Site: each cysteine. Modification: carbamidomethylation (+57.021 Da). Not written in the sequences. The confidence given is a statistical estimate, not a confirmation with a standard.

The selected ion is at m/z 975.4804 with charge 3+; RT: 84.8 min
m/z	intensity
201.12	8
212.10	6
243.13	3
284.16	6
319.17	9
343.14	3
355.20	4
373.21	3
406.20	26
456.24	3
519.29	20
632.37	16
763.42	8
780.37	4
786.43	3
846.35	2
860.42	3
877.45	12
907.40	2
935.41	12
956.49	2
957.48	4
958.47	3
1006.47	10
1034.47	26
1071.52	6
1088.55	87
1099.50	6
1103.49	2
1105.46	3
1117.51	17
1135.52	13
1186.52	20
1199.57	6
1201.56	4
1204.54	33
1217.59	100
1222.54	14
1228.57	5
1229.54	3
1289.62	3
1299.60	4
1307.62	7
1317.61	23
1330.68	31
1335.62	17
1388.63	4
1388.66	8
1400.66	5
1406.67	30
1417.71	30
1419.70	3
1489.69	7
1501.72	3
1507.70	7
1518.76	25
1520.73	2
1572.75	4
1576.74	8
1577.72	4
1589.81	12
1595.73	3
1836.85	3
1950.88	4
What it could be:
- GTLEGHN(-nh3)GWVTSLATSLENPNMLLSGSR (confidence 0.65)
Identified fragments: 1217.59 y11, 1088.55 y10, 1204.54 b12-H2O, 1330.68 y12, 1406.67 b14, 1417.71 y13, 1034.47 b10, 406.20 y4, 1518.76 y14, 1317.61 b13-H2O, 519.29 y5, 1117.51 b11-H2O, 1335.62 b13, 632.37 y6, 1222.54 b12, 1135.52 b11, 1589.81 y15, 877.45 y8, 935.41 b9, 1006.47 a10, 319.17 y3, 763.42 y7, 1576.74 b16-H2O, 1388.66 b14-H2O, 1489.69 b15-H2O, 1507.70 b15, 1199.57 y11-H2O, 1071.52 y10-NH3, 212.10 internal NP, 1400.66 y13-NH3, 1577.72 b16-NH3, 1572.75 y15-NH3, 957.48 y9-NH3, 343.14 internal PNM, 243.13 internal LE, 373.21 y7-H2O++, 1501.72 y14-NH3, 860.42 y8-NH3, 1836.85 b18, 907.40 a9, 956.49 y9-H2O

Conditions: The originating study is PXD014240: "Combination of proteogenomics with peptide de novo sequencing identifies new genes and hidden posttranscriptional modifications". Material from Sordaria macrospora was analysed. Recorded for this sample: strain: R19027 (wild type); genotype: wild type; genome: PRJNA391581; material: mycelium; time: 7 days; medium: BMM liquid medium; method: trypsin digestion, pH 8. Peptides were generated by digestion with trypsin.